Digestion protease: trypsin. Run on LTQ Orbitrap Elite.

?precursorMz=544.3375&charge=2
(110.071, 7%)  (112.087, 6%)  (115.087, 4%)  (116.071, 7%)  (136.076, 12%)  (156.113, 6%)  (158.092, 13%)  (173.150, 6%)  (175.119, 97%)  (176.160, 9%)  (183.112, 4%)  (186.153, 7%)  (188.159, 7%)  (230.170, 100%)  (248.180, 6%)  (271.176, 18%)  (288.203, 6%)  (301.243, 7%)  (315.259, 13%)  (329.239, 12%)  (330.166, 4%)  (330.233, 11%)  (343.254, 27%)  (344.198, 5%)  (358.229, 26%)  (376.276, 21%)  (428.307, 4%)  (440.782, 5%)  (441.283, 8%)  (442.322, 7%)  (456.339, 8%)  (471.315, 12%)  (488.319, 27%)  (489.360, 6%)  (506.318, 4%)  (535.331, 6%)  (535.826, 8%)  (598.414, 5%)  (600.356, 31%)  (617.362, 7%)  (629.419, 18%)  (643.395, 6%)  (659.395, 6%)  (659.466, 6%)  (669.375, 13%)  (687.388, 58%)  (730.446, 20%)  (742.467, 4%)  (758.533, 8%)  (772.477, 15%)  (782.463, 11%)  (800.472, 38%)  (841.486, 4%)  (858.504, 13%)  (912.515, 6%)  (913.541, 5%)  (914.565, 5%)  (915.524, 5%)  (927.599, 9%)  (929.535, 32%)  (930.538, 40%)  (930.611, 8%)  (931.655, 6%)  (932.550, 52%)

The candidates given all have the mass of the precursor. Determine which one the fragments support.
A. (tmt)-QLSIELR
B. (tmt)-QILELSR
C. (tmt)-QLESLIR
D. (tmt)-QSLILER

Answer: C, (tmt)-QLESLIR. Matched ions (b and y): 8 for A, 6 for B, 10 for C and 4 for D.

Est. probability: 0.99
Assignments: {"R-NH3 immonium": 112.087, "y1-NH3": 158.092, "y1": 175.119, "intact tag": 230.170, "y2-NH3": 271.176, "y2": 288.203, "internal LES": 330.166, "a1": 330.233, "b1": 358.229, "b2": 471.315, "y4": 488.319, "precursor-H2O++": 535.331, "precursor-NH3++": 535.826, "b3": 600.356, "y5": 617.362, "a4": 659.395, "b4-H2O": 669.375, "b4": 687.388, "y6": 730.446, "a5": 772.477, "b5-H2O": 782.463, "b5": 800.472}